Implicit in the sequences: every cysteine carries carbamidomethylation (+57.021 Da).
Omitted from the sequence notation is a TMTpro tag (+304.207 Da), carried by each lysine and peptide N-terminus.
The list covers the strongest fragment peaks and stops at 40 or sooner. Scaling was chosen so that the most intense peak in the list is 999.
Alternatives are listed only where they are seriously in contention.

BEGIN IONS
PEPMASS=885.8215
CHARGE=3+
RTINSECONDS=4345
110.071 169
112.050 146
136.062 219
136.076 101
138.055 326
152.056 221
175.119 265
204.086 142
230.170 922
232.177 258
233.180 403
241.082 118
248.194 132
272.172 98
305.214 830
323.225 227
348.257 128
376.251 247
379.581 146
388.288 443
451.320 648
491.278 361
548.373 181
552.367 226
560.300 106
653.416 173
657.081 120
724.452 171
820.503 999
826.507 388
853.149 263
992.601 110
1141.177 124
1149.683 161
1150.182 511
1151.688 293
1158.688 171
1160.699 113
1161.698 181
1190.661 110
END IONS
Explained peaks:
451.320,y1
552.367,y2
653.416,y3
724.452,y4
376.251,b1
491.278,b2
560.300,b3-98
992.601,b4-98
348.257,a1
305.214,intact tag
Rank 1: ADS[Phospho]KES[Phospho]LKATTK, confident, 99%
Modified residues: phosphorylation on S3 and phosphorylation on S6; Formula: C85[13C]28H197N19[15N]8O39P2; Error: -0.5 ppm; Intensity explained: 27%; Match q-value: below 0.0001; Source protein: Microtubule-associated protein 1A (MAP1A, P78559); Protein positions: 317-328; Residues whose order the peaks leave open: S3-K8

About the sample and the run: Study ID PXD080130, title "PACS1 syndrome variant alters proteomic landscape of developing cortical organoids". The specimen is from Homo sapiens. Sample details: material: cortical organoids. For digestion, trypsin was used. Instrument: Orbitrap Fusion Lumos (fragmentation by HCD).